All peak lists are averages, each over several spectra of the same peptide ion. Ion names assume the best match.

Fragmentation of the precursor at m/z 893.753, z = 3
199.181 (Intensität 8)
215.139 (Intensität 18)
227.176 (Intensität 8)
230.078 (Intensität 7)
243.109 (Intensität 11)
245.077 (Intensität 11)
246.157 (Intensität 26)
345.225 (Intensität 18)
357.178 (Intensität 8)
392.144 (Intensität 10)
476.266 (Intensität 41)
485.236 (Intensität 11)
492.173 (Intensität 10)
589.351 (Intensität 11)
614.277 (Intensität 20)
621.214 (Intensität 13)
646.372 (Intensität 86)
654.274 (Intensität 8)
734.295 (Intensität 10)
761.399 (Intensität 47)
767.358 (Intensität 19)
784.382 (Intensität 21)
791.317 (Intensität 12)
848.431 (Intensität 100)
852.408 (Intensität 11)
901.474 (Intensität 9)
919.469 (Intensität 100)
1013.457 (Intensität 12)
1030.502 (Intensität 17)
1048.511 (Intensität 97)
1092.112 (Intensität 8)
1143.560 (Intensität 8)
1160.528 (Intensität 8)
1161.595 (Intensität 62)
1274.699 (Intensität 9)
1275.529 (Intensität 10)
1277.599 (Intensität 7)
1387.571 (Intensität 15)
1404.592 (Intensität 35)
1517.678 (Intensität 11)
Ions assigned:
ion	m/z
y2	246.16
y3	345.23
y4	476.27
y5	589.35
y6	646.37
y7	761.40
y8	848.43
y9	919.47
y10	1048.51
y11	1161.60
b3	357.18
b4	485.24
b5	614.28
b7	784.38
y10-H2O	1030.50
b6-NH3	654.27
b7-NH3	767.36
b12-H2O	1387.57
a2	215.14
internal IL-CO	199.18
internal IL	227.18
internal NQ	243.11
internal DE	245.08
internal FDE	392.14
Best match: IENQEGLN[+0.9840]N[+0.9840]FDEILEASDGIMVAR
ID confidence: firm
Molecular formula: C113H179N29O44S
Calculated mass: 2678.2381 Da
Matched intensity: 81%
Residues the ladder does not order: I1-N3, G6-L7, N8-I13, A23-R24

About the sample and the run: Sample: Escherichia coli. Fragmentation by HCD.